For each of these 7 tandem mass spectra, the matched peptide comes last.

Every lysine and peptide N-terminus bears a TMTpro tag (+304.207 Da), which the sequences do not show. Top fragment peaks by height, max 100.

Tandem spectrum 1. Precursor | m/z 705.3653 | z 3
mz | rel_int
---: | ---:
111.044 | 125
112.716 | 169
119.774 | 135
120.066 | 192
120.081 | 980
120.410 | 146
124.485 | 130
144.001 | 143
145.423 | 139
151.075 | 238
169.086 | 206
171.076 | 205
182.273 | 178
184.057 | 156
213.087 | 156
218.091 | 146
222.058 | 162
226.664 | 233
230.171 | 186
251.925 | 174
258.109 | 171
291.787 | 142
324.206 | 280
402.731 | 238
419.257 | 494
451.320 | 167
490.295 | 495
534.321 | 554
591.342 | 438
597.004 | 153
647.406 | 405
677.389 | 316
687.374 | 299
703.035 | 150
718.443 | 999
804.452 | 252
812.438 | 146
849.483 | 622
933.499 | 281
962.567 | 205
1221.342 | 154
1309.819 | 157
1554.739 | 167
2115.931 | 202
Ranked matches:
  TQLAMLLFEQEQGNST (90%)
Ion assignments: {"y(1)": 120.066, "imm F": 120.081, "b(2)": 534.321, "b(3)": 647.406, "b(4)": 718.443, "b(5)": 849.483, "b(6)": 962.567}

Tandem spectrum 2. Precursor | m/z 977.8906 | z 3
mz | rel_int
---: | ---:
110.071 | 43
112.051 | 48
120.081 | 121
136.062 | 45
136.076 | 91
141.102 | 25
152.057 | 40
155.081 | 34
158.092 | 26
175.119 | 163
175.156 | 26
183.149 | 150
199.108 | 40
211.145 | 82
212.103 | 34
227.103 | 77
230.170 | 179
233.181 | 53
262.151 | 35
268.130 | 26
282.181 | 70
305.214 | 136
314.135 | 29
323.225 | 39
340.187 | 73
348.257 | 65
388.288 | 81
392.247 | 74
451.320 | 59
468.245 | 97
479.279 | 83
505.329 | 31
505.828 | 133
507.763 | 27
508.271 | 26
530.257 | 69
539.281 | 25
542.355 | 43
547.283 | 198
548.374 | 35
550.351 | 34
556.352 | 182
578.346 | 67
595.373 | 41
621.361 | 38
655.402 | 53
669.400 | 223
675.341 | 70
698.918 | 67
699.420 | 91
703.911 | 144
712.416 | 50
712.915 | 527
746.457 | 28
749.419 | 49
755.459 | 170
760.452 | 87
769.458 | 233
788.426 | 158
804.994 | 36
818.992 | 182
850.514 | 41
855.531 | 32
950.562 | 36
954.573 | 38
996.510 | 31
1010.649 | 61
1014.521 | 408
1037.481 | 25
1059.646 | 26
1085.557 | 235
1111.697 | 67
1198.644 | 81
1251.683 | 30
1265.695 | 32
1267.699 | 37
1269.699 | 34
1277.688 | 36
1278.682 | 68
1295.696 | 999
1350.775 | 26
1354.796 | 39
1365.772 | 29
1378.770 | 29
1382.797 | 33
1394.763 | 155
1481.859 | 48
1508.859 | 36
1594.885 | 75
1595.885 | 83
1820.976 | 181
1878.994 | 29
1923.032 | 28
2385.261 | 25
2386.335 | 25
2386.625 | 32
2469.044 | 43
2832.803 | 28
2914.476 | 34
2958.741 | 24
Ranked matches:
  SSVKTPESIVPIAPELQPSTSR (99%)
Ion assignments: {"y(1)-NH3": 158.092, "y(1)": 175.119, "PI-CO internal": 183.149, "TP internal": 199.108, "PI internal": 211.145, "PE internal": 227.103, "y(2)": 262.151, "PIA internal": 282.181, "cleaved tag": 305.214, "PES internal": 314.135, "PEL internal": 340.187, "b(1)": 392.247, "PELQ internal": 468.245, "b(2)": 479.279, "b(4) 2+": 505.828, "y(9) 2+": 507.763, "y(5)-NH3": 530.257, "y(5)": 547.283, "a(3)": 550.351, "b(5) 2+": 556.352, "b(3)": 578.346, "PIAPEL internal": 621.361, "b(7) 2+": 669.400, "y(6)": 675.341, "b(8)-H2O 2+": 703.911, "b(8) 2+": 712.915, "b(9)-H2O 2+": 760.452, "b(9) 2+": 769.458, "y(7)": 788.426, "b(10) 2+": 818.992, "y(9)-H2O": 996.510, "b(4)": 1010.649, "y(9)": 1014.521, "y(10)": 1085.557, "b(5)": 1111.697, "y(11)": 1198.644, "y(12)-H2O": 1277.688, "y(12)": 1295.696, "y(13)": 1394.763, "y(15)": 1594.885, "y(15) isotope": 1595.885, "y(17)": 1820.976}

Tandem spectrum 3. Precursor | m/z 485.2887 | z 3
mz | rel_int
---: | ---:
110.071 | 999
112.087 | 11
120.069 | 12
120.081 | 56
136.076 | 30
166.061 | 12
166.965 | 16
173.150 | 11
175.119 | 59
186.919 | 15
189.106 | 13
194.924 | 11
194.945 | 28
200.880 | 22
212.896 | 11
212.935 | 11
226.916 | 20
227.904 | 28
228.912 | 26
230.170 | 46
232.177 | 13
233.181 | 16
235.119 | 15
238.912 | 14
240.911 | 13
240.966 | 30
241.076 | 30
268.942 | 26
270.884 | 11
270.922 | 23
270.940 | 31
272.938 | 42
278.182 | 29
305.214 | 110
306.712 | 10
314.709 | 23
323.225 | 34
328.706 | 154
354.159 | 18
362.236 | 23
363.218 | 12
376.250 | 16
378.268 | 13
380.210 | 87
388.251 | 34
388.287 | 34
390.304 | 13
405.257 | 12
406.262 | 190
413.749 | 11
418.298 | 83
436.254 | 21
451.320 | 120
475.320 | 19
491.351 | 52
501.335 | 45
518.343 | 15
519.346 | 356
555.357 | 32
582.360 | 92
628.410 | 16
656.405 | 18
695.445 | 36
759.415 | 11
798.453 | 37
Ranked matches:
  TLHCLMK (99%)
Ion assignments: {"imm H": 110.071, "HC internal": 241.076, "cleaved tag": 305.214, "b(3) 2+": 328.706, "LHC internal": 354.159, "a(1)": 378.268, "b(4) 2+": 380.210, "b(1)": 406.262, "y(1)": 451.320, "a(2)": 491.351, "b(2)-H2O": 501.335, "b(2)": 519.346, "y(2)": 582.360, "a(3)": 628.410, "b(3)": 656.405, "y(3)": 695.445, "b(4)": 759.415, "y(4)": 798.453}

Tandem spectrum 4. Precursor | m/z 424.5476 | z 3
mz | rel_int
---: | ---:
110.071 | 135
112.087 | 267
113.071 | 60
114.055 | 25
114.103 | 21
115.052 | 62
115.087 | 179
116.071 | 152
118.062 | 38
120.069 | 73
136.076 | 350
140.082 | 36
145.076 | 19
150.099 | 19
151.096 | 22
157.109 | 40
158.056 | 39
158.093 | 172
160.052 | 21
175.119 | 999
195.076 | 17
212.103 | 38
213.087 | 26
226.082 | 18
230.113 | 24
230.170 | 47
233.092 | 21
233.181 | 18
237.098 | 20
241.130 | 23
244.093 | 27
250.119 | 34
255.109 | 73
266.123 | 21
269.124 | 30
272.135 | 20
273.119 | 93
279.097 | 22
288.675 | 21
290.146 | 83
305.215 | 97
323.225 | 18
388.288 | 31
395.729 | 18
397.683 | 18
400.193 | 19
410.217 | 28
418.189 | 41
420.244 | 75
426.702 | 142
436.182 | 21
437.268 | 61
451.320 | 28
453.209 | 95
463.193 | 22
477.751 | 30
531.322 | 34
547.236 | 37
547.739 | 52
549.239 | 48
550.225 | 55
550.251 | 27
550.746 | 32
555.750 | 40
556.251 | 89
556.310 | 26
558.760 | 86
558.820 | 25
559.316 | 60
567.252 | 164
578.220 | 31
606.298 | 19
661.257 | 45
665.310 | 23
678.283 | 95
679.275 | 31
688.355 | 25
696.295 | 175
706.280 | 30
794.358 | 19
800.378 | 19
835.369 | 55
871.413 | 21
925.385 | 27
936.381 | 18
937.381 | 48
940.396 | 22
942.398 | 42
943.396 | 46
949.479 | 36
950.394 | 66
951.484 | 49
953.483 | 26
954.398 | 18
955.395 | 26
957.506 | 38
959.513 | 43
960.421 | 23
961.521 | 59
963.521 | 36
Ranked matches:
  DRENYDR (99%)
Ion assignments: {"imm R-NH3": 112.087, "imm Y": 136.076, "y(1)-H2O": 157.109, "y(1)-NH3": 158.093, "y(1)": 175.119, "EN-H2O internal": 226.082, "EN internal": 244.093, "y(2)-H2O": 272.135, "y(2)-NH3": 273.119, "YD internal": 279.097, "b(2) 2+": 288.675, "y(2)": 290.146, "cleaved tag": 305.215, "REN internal": 400.193, "b(4) 2+": 410.217, "y(6)-NH3 2+": 418.189, "b(1)": 420.244, "y(6) 2+": 426.702, "y(3)-NH3": 436.182, "y(3)": 453.209, "y(4)-H2O": 549.239, "y(4)-NH3": 550.225, "b(2)-NH3": 559.316, "y(4)": 567.252, "y(5)-H2O": 678.283, "y(5)-NH3": 679.275, "b(3)-NH3": 688.355, "y(5)": 696.295, "y(6)-NH3": 835.369}

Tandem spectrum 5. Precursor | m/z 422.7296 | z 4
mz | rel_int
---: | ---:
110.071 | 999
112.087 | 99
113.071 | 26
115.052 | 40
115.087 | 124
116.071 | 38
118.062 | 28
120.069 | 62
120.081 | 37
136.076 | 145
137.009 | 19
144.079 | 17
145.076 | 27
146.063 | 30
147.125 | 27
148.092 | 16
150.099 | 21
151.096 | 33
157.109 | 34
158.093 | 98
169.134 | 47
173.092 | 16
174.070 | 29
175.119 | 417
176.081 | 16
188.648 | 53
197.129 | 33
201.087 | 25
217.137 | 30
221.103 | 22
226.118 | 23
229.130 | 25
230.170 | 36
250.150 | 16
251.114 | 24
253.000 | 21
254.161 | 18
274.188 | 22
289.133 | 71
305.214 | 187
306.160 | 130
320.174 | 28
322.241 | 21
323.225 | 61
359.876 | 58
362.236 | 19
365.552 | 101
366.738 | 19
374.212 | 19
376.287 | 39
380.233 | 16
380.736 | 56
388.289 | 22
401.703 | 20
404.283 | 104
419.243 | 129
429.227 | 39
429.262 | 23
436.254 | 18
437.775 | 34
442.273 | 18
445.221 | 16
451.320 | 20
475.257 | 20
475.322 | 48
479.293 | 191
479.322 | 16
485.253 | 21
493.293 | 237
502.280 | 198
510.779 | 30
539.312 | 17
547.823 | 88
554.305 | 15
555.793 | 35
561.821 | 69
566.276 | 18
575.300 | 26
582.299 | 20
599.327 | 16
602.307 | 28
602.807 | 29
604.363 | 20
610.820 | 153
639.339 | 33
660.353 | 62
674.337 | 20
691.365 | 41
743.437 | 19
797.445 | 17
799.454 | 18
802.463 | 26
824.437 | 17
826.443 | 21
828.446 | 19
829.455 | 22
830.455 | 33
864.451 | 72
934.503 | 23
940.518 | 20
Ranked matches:
  VAERPQHM(ox)LMR (99%)
Ion assignments: {"imm H": 110.071, "imm R-NH3": 112.087, "y(1)-H2O": 157.109, "y(1)-NH3": 158.093, "AE-CO internal": 173.092, "y(1)": 175.119, "AE internal": 201.087, "PQ internal": 226.118, "RP internal": 254.161, "y(2)-NH3": 289.133, "cleaved tag": 305.214, "y(2)": 306.160, "a(1)": 376.287, "b(4) 2+": 380.736, "b(1)": 404.283, "y(3)": 419.243, "b(5) 2+": 429.262, "b(2)": 475.322, "b(6) 2+": 493.293, "y(4)-CH4SO": 502.280, "b(7) 2+": 561.821, "y(4)": 566.276, "b(3)": 604.363, "y(5)-CH4SO": 639.339, "b(4)-NH3": 743.437, "y(7)-CH4SO": 864.451}

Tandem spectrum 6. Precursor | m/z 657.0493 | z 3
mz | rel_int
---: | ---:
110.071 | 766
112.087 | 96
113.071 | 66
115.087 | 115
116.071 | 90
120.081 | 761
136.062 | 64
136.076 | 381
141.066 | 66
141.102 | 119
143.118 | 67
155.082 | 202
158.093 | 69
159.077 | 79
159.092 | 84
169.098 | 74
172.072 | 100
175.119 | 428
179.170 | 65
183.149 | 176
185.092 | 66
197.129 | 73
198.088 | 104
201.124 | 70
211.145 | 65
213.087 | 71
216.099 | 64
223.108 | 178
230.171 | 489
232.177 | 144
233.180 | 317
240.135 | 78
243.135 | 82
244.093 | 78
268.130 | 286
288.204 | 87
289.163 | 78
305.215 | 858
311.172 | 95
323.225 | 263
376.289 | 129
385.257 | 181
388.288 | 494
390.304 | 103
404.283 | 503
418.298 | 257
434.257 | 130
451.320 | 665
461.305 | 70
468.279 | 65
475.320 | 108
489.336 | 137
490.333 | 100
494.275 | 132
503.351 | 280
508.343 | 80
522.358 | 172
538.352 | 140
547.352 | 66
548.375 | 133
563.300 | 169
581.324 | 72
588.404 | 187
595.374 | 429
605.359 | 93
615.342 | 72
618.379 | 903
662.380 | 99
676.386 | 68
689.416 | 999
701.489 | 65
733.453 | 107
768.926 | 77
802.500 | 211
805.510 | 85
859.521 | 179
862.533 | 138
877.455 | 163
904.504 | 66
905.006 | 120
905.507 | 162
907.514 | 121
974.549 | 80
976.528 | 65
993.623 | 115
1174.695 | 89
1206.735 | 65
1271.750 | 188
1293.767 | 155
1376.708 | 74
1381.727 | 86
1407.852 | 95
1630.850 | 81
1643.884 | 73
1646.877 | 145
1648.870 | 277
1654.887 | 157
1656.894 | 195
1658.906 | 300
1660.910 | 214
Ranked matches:
  EELSNVLAAMRK (90%)
Ion assignments: {"imm R-NH3": 112.087, "cleaved tag": 305.215, "b(1)": 434.257, "y(1)": 451.320, "b(2)": 563.300, "b(3)": 676.386, "b(5)": 877.455, "b(6)": 976.528, "y(6)": 993.623, "y(8)": 1206.735, "y(9)": 1293.767}

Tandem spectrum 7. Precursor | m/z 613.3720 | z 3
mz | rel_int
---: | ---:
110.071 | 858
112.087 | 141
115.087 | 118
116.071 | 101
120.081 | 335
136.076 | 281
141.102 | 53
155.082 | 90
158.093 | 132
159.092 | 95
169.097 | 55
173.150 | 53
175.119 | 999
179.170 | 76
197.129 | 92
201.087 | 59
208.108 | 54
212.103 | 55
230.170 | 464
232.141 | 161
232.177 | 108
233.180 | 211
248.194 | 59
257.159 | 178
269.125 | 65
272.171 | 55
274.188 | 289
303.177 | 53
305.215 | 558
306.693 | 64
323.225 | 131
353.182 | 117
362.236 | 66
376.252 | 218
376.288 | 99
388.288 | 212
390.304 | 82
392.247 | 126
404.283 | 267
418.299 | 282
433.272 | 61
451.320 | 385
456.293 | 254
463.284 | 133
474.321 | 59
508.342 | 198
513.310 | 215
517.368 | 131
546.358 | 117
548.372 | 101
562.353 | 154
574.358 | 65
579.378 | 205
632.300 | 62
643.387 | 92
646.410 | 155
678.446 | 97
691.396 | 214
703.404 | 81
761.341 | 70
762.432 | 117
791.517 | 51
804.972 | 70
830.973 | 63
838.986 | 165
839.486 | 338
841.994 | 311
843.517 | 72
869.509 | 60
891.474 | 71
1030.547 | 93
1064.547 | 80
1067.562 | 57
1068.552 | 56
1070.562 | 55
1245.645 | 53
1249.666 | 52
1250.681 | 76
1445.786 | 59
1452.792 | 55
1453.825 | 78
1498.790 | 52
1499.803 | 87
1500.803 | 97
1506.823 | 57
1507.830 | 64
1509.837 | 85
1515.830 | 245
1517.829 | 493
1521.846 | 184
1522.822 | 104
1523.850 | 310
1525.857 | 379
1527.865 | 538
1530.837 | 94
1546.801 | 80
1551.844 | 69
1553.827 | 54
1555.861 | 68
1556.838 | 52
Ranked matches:
  SAVEAERLVAGK (90%)
Ion assignments: {"imm R-NH3": 112.087, "cleaved tag": 305.215, "b(1)": 392.247, "y(1)": 451.320, "b(2)": 463.284, "y(6) 2+": 474.321, "y(2)": 508.342, "b(3)": 562.353, "y(8) 2+": 574.358, "y(3)": 579.378, "y(4)": 678.446, "b(4)": 691.396, "b(5)": 762.432, "b(6)": 891.474, "b(7)-NH3": 1030.547}

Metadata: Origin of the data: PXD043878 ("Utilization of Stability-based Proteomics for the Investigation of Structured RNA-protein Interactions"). Sample origin: Homo sapiens. The sample: strain: LNCaP; material: nuclear lysate. Protease for the digest: trypsin. Peptides were fragmented with HCD and the spectra were recorded on Orbitrap Exploris 480.